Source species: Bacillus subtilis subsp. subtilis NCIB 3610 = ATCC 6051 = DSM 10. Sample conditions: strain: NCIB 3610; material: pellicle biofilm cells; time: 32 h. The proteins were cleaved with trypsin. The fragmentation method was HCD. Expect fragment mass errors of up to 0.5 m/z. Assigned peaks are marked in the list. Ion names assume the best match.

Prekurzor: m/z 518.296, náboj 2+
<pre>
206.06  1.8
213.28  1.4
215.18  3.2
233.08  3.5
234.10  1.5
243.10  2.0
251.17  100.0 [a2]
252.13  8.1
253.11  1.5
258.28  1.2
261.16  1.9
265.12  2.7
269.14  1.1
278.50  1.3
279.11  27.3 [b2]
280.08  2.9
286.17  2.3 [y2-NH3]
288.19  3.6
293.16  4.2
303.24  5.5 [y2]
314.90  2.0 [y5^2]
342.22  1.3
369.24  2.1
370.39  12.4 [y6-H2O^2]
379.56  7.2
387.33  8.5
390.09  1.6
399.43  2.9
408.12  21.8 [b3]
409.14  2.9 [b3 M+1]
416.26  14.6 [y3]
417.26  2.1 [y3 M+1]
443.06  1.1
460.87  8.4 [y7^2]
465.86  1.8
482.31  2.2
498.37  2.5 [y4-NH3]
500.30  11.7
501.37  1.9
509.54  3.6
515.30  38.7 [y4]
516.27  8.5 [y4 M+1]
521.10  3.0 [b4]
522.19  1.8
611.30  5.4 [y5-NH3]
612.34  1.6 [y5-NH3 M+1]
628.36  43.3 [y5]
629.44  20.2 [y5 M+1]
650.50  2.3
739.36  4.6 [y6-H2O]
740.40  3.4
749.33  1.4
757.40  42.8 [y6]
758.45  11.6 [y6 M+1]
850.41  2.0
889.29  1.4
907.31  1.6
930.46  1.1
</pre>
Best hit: DYEIVLRK (very strong)
Theoretical neutral mass: 1034.5760 Da | Share of listed intensity explained: 79% | Taxon: Bacillus subtilis | Observed mass: 1034.577 Da